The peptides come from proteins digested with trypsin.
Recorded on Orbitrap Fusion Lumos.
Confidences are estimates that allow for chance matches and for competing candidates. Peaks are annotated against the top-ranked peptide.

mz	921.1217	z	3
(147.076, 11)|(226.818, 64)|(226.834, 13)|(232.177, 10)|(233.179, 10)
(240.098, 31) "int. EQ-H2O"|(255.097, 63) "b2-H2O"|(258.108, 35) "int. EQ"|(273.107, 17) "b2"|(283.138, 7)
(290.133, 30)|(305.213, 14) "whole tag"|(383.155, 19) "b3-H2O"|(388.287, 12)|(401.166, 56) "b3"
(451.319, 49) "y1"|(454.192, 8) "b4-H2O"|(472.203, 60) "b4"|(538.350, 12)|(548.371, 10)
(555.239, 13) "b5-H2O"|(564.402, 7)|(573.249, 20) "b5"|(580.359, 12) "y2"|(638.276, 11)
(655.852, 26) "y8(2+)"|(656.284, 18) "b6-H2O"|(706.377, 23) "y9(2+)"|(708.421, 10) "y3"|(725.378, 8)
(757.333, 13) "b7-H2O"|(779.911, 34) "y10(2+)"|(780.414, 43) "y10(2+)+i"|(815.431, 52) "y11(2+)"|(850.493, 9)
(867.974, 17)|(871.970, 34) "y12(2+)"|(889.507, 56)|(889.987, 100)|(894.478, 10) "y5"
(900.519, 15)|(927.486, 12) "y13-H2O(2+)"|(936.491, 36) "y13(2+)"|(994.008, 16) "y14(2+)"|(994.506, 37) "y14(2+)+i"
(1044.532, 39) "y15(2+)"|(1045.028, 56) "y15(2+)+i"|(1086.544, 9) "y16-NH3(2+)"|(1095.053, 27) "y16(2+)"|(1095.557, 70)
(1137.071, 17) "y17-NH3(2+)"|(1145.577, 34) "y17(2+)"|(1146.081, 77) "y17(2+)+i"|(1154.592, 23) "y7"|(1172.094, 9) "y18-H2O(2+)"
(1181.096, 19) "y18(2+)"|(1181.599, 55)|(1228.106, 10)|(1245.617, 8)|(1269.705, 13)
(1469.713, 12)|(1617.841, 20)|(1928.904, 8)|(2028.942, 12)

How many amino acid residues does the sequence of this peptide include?
Number of residues: 21.

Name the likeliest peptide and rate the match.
{"[Acetyl]-TEQATTTDELAFTRPYGEQEK[TMTpro]": 0.99}

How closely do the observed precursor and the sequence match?
Referenced to the computed m/z of 921.1211, the error is +0.7 ppm.

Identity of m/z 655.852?
The m/z 655.852 peak is y8(2+), meaning the last 8 residues (RPYGEQEK), charge 2+.